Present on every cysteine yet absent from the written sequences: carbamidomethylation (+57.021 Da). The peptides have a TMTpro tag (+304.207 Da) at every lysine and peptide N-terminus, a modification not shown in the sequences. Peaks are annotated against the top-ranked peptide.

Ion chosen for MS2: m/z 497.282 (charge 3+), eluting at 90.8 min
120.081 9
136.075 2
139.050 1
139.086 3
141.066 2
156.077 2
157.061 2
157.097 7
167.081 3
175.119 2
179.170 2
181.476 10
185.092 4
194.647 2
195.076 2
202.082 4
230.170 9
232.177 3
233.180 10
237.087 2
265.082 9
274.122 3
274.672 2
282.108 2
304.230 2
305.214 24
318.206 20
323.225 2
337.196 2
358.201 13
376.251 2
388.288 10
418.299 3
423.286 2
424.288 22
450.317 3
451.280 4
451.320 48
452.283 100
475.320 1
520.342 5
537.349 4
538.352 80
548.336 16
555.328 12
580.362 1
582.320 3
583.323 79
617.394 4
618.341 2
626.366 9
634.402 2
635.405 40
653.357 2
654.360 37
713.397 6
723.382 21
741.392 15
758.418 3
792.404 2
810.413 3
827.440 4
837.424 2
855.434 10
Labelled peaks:
m/z 451.320: y1+
m/z 538.352: y2+
m/z 635.405: y3+
m/z 318.206: y3++
m/z 452.283: b1+
m/z 583.323: b2+
m/z 654.360: b3+
m/z 741.392: b4+
m/z 855.434: b5+
m/z 520.342: y2-H2O+
m/z 617.394: y3-H2O+
m/z 723.382: b4-H2O+
m/z 837.424: b5-H2O+
m/z 424.288: a1+
m/z 555.328: a2+
m/z 626.366: a3+
m/z 713.397: a4+
m/z 827.440: a5+
m/z 157.097: int PS-CO
m/z 167.081: int PS-H2O
m/z 185.092: int PS
m/z 202.082: int SN
m/z 120.081: F immonium
m/z 305.214: tag ion
Peptide call: FMASNPSK (95%)
Modified residues: only the fixed ones; Calculated monoisotopic mass: 1488.8256 Da; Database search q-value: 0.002; Neutral mass: 1488.824 Da; Order not shown by the fragments: none

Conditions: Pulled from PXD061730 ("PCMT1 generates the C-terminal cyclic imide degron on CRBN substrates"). Organisms in this study: Homo sapiens and Mus musculus. The protease used was trypsin. Tandem mass spectra were obtained on Orbitrap Eclipse by means of HCD fragmentation.